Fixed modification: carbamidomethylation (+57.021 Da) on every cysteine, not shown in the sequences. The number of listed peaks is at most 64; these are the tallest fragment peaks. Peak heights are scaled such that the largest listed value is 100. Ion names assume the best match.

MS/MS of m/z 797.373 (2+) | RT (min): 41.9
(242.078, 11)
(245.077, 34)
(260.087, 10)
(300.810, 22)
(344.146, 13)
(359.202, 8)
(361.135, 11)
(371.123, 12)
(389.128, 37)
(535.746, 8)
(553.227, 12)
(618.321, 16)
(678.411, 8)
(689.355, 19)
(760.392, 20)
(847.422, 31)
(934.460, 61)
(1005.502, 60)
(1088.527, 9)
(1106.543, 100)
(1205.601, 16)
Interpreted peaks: 1106.54 y12; 934.46 y10; 1005.50 y11; 389.13 b4; 245.08 internal DE; 847.42 y9; 760.39 y8; 689.36 y7; 1205.60 y13; 618.32 y6; 344.15 internal DEV; 371.12 b4-H2O; 242.08 b3-H2O; 361.14 a4; 260.09 b3; 1088.53 y12-H2O; 359.20 y3
Best hit: GSDEVTASSAATGTSPR
Match probability: 0.99
Modifications: none
Theoretical neutral mass: 1592.7278 Da
Matched intensity: 90%
Bond coverage: 10 of 16
Neutral mass: 1592.731 Da

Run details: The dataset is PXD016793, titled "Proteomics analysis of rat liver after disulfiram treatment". Organism: Rattus norvegicus. Sample details: strain: Sprague-Dawley; material: liver; treatment: none (standard diet alone); dose: 0 mg/kg body weight; medium: standard diet; time: 12 weeks. Proteolysis: trypsin. Fragmentation: HCD; instrument: Q Exactive.